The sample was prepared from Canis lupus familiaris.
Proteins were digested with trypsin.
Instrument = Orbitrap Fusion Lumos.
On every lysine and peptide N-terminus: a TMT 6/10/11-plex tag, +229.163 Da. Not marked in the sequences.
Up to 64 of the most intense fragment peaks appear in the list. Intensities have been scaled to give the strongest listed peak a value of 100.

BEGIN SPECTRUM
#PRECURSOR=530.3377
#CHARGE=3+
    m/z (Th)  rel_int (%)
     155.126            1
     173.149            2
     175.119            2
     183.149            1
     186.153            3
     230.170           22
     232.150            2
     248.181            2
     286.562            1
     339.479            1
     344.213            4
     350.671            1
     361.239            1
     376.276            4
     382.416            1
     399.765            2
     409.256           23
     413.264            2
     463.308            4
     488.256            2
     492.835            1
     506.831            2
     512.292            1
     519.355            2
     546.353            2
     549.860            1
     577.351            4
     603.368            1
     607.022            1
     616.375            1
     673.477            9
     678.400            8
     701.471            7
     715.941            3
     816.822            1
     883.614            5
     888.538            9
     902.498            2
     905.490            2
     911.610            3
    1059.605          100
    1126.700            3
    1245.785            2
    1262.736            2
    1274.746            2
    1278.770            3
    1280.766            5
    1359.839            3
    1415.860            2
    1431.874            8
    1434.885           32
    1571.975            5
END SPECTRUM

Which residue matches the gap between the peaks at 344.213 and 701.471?
Spacing 357.258 -> lysine (K) with a TMT 6/10/11-plex tag, residue mass 357.258.

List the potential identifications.
NKPITNSK, probability 0.99

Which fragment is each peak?
intact tag: 230.170
b1: 344.213
y1: 376.276
b3++: 399.765
y2: 463.308
b5++: 506.831
y3: 577.351
a2: 673.477
y4: 678.400
b2: 701.471
a4: 883.614
y6: 888.538
b4: 911.610
b6: 1126.700
y7: 1245.785

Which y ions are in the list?
y1, y2, y3, y4, y6 and y7.

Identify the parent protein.
Eukaryotic translation initiation factor 2A (EIF2A, A0A8C0MZ02), residues 453 to 460.

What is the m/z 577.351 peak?
Peak m/z 577.351 -> y3: the last 3 residues (NSK), charge 1+.

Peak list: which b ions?
b1, b2, b3, b4, b5 and b6.